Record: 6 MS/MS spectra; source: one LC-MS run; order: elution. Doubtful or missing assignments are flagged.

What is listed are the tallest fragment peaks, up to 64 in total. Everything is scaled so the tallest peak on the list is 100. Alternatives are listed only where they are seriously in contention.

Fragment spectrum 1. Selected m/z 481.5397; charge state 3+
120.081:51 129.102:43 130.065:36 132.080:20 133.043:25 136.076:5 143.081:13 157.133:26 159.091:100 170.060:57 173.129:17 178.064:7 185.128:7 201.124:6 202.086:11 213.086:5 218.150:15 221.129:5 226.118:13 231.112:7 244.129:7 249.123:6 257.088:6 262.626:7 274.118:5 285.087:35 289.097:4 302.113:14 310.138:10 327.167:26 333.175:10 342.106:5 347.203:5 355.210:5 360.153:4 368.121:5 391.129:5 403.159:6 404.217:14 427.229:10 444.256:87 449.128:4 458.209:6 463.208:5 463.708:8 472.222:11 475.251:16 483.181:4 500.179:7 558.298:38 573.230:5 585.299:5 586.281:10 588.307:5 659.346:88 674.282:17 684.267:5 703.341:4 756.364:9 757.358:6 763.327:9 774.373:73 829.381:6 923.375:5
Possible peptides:
* AAFTEC(cam)C(cam)QAADKA: 0.85
* another sequence or form: 0.15
Calculated mass: 1441.5966 Da
Precursor error: +0.5 ppm
Protein: Albumin (ALB, P02768)
Measured neutral mass: 1441.597 Da
Specificity: one end was not made by the enzyme
Order not shown by the fragments: F3-E5, C7-Q8, K12-A13
Fragment annotation:
* 218.150 = y2 +KA
* 333.175 = y3 +D
* 404.217 = y4 +A
* 475.251 = y5 +A
* 763.327 = y7 +C(cam)Q
* 923.375 = y8 +C(cam)
* 143.081 = b2 +AA
* 201.124 = y2-17
* 585.299 = y6-18
* 586.281 = y6-17
* 120.081 = F immonium
* 133.043 = C(cam) immonium

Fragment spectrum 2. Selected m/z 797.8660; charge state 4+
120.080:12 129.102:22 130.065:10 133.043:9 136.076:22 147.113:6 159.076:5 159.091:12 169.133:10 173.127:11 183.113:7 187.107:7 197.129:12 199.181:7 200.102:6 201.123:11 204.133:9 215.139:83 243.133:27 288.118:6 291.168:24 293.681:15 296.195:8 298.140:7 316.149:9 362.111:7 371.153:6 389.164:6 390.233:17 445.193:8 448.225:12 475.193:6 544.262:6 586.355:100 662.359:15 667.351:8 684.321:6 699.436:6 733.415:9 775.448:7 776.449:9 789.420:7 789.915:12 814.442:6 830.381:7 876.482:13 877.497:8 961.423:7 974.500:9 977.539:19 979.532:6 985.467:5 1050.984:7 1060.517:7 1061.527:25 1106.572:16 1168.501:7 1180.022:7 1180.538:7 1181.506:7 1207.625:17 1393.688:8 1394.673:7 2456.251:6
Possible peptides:
* LESDVSAQMEYC(cam)RTPC(cam)TVSC(cam)N(deam)IPVVSGK: 0.90
Calculated mass: 3187.4294 Da
Precursor error: +1.7 ppm
Protein: Fibrinogen beta chain (FGB, P02675)
Measured neutral mass: 3187.435 Da
Order not shown by the fragments: L1-E2, S3-D4, S6-Q8, E10-V18, C20-N21, P23-V24
Fragment annotation:
* 147.113 = y1 +K
* 204.133 = y2 +G
* 291.168 = y3 +S
* 390.233 = y4 +V
* 586.355 = y6 +PV
* 293.681 = y6^2+
* 699.436 = y7 +I
* 974.500 = y9 +C(cam)N(deam)
* 1061.527 = y10 +S
* 1180.022 = y20^2+
* 243.133 = b2 +LE
* 445.193 = b4 +SD
* 544.262 = b5 +V
* 830.381 = b8 +SAQ
* 961.423 = b9 +M
* 129.102 = y1-18
* 187.107 = y2-17
* 684.321 = b7-18
* 215.139 = a2
* 159.076 = internal SA
* 169.133 = internal PV-28
* 173.127 = internal TV-28
* 183.113 = internal TV-18
* 197.129 = internal PV
* 200.102 = internal AQ
* 201.123 = internal TV
* 296.195 = internal PVV
* 389.164 = internal SDVS
* 133.043 = C(cam) immonium
* 136.076 = Y immonium

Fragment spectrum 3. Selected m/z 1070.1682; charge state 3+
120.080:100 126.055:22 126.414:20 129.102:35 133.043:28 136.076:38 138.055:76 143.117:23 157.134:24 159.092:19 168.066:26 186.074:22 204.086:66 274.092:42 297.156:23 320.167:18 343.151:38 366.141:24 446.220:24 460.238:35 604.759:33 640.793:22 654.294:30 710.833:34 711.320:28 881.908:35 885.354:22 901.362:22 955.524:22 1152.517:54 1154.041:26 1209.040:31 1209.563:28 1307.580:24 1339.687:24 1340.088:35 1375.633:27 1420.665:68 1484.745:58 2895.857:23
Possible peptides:
* ALENDPDC(cam)RHVIPMNPNTNDLFNAVGDGI: 0.90
Calculated mass: 3207.4713 Da
Precursor error: +3.6 ppm
Protein: Plastin-2 (LCP1, P13796)
Measured neutral mass: 3207.483 Da
Specificity: one end was not made by the enzyme
Order not shown by the fragments: A1-H10, P13-N15, P16-D20, F22-A24, V25-I29
Fragment annotation:
* 460.238 = y5
* 604.759 = b10^2+
* 1307.580 = b11 +V
* 654.294 = b11^2+
* 1420.665 = b12 +I
* 710.833 = b12^2+
* 881.908 = b15^2+ +PMN
* 1152.517 = b20^2+
* 1209.040 = b21^2+ +L
* 157.134 = a2
* 120.080 = F immonium
* 133.043 = C(cam) immonium

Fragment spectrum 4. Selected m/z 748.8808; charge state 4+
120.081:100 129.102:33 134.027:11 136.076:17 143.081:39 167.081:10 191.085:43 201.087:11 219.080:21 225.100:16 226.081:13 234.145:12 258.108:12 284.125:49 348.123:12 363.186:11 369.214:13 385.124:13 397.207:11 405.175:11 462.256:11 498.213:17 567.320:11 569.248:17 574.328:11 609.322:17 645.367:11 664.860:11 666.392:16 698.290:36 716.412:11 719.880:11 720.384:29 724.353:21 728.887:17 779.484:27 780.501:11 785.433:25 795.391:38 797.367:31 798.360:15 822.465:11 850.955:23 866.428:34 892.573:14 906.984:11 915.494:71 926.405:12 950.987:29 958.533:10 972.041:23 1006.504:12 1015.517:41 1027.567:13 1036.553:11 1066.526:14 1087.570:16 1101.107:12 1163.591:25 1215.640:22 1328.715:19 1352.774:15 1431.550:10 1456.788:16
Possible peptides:
* QNC(cam)ELFEQLGEYKFQNALLVRYTK as its M+1 isotope: 0.60
* QNC(cam)ELFEQ(deam)LGEYKFQNALLVRYTK: 0.30
* another sequence or form: 0.10
Protein: Albumin (ALB, P02768)
Measured neutral mass: 2991.494 Da (M+1 peak)
Fragment annotation, taking the likeliest candidate:
* 567.320 = y4
* 666.392 = y5 +V
* 779.484 = y6 +L
* 892.573 = y7 +L
* 1352.774 = y11
* 822.465 = y13^2+ +YK
* 915.494 = y15^2+ +GE
* 972.041 = y16^2+ +L
* 129.102 = y1-18
* 906.984 = y15-17^2+
* 1027.567 = y17-17^2+
* 225.100 = b2-18
* 226.081 = b2-17
* 385.124 = b3-18
* 405.175 = internal FEQ
* 120.081 = F immonium
* 136.076 = Y immonium

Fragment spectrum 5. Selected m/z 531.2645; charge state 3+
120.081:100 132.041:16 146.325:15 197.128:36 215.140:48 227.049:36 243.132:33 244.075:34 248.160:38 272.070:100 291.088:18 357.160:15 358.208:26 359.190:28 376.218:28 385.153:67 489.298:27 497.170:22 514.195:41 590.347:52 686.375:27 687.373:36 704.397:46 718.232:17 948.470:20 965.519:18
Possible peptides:
* C(cam)Q(-nh3)LEINFNTLQTK: 0.75
* another sequence or form: 0.25
Measured neutral mass: 1590.772 Da
Fragment annotation:
* 248.160 = y2 +TK
* 376.218 = y3 +Q
* 489.298 = y4 +L
* 590.347 = y5 +T
* 704.397 = y6 +N
* 965.519 = y8 +NF
* 272.070 = b2 +C(cam)Q(-nh3)
* 385.153 = b3 +L
* 514.195 = b4 +E
* 358.208 = y3-18
* 359.190 = y3-17
* 686.375 = y6-18
* 687.373 = y6-17
* 948.470 = y8-17
* 497.170 = b4-17
* 244.075 = a2
* 357.160 = a3
* 197.128 = internal TL-18
* 215.140 = internal TL
* 243.132 = internal LE
* 120.081 = F immonium

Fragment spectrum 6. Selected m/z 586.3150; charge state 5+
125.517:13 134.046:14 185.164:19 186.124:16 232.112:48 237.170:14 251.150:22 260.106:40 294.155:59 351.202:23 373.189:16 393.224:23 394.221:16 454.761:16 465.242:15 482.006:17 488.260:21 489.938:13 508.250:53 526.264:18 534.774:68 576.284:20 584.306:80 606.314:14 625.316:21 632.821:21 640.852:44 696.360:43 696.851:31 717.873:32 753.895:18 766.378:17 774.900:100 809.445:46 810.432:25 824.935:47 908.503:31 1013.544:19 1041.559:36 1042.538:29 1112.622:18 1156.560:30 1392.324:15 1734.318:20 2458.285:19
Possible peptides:
* (carb)-LHVDPENFRLLGNVLVC(cam)VLAHHFGK: 0.90
Calculated mass: 2926.5388 Da
Precursor error: -0.1 ppm
Protein: Hemoglobin subunit beta (HBB, P68871)
Measured neutral mass: 2926.539 Da
Order not shown by the fragments: L1-H2, P5-R9, L11-G12, F23-K25
Fragment annotation:
* 351.202 = y3 +FGK
* 488.260 = y4 +H
* 625.316 = y5 +H
* 696.360 = y6 +A
* 809.445 = y7 +L
* 908.503 = y8 +V
* 454.761 = y8^2+
* 534.774 = y9^2+ +C(cam)
* 584.306 = y10^2+ +V
* 640.852 = y11^2+ +L
* 294.155 = b2 +(carb)-LH
* 393.224 = b3 +V
* 508.250 = b4 +D
* 576.284 = b9^2+
* 632.821 = b10^2+ +L
* 717.873 = b12^2+ +LG
* 774.900 = b13^2+ +N
* 186.124 = y2-18
* 526.264 = y9-17^2+
* 766.378 = b13-17^2+
* 232.112 = internal VC(cam)-28
* 260.106 = internal VC(cam)
* 373.189 = internal LVC(cam)

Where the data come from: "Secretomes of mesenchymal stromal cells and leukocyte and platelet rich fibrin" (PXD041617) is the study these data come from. Organism of origin: Homo sapiens. Experimental condition: material: L-PRF conditioned medium; extract: conditioned medium, 3 kDa ultrafiltration. The protein sample was treated with trypsin for digestion. Precursors were fragmented using HCD; instrument: LTQ Orbitrap Elite.